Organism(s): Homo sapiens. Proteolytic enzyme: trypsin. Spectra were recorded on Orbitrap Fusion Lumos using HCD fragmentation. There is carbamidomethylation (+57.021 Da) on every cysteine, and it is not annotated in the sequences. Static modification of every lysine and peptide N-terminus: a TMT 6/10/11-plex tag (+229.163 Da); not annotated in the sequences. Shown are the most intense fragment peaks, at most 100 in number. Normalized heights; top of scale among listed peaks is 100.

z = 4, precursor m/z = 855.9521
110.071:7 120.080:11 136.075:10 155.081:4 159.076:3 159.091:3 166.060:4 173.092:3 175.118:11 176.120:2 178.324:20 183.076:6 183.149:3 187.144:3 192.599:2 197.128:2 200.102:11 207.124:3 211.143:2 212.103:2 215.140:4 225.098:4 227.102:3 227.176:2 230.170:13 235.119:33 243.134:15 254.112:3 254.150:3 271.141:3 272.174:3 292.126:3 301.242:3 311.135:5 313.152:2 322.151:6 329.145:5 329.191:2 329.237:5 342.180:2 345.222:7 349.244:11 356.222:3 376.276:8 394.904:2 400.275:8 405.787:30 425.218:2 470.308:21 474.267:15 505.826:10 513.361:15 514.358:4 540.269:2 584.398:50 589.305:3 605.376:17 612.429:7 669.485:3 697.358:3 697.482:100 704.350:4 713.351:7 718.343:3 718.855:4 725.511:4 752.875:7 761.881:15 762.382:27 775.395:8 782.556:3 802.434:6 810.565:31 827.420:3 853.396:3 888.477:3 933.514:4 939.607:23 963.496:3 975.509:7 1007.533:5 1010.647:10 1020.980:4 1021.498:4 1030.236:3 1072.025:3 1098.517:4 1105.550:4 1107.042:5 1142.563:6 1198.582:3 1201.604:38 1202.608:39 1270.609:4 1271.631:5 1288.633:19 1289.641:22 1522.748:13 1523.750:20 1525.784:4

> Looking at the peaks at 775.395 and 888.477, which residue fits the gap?
Here the gap is 113.082, a match for leucine or isoleucine (L/I) with its residue mass of 113.084.

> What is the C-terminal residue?
R (arginine).

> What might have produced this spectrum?
VALALLEAQAATGTIMDPHSPESLSVDEAVR
Conf.: almost certain, 99%

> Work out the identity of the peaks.
m/z 110.07: imm. H
m/z 155.08: int. AT-18
m/z 159.08: int. TG
m/z 173.09: int. AT
m/z 175.12: y1
m/z 176.12: y1 M+1
m/z 187.14: int. TI-28
m/z 197.13: int. TI-18
m/z 200.10: int. AQ
m/z 207.12: int. PH-28
m/z 215.14: int. TI
m/z 225.10: int. HS
m/z 227.10: int. PE
m/z 227.18: int. LL
m/z 230.17: tag ion
m/z 235.12: int. PH
m/z 243.13: int. LE
m/z 271.14: int. AQA
m/z 301.24: a1
m/z 311.14: int. EAQ-18
m/z 322.15: int. PHS
m/z 329.15: int. EAQ
m/z 329.24: b1
m/z 345.22: y3
m/z 400.28: b2
m/z 474.27: y4
m/z 513.36: b3
m/z 584.40: b4
m/z 669.49: a5
m/z 697.48: b5
m/z 704.35: y13-18^2+
m/z 713.35: y13^2+
m/z 752.88: y14-18^2+
m/z 761.88: y14^2+
m/z 762.38: y14^2+ M+1
m/z 775.40: y7
m/z 810.57: b6
m/z 888.48: y8
m/z 939.61: b7
m/z 975.51: y9
m/z 1010.65: b8
m/z 1201.60: y11
m/z 1202.61: y11 M+1
m/z 1288.63: y12
m/z 1289.64: y12 M+1
m/z 1522.75: y14
m/z 1523.75: y14 M+1